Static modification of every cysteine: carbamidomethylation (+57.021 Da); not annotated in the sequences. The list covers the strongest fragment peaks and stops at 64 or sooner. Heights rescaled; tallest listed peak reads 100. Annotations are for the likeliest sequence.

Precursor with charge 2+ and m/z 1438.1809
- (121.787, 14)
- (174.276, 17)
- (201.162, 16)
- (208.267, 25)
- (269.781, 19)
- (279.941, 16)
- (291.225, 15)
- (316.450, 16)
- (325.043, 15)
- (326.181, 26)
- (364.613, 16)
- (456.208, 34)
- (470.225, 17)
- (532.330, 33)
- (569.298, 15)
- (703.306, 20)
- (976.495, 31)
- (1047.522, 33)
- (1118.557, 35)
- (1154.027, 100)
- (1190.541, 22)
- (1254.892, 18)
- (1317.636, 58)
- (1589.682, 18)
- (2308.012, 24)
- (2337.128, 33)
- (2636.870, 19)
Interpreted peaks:
y_25(2+)	1154.03
y_14	1317.64
y_11	1118.56
b_5	456.21
y_10	1047.52
y_4	532.33
y_9	976.50
b_6	569.30
Putative peptide: VGDSPIPGAGAYADDTAGAAAATGNGDILMR
Conf.: 60%
Lower-ranked matches: none of these - 40%
Precursor neutral mass: 2874.347 Da

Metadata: In terms of species, the sample is from Homo sapiens. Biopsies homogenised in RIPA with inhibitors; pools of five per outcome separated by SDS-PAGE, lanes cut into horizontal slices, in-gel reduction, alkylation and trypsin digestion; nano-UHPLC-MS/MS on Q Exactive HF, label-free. Conditions of this sample: run type: fraction series; material: kidney cortex biopsy, pooled; fraction: gel slice 22. The peptides come from proteins digested with trypsin. Spectrometer: Q Exactive HF.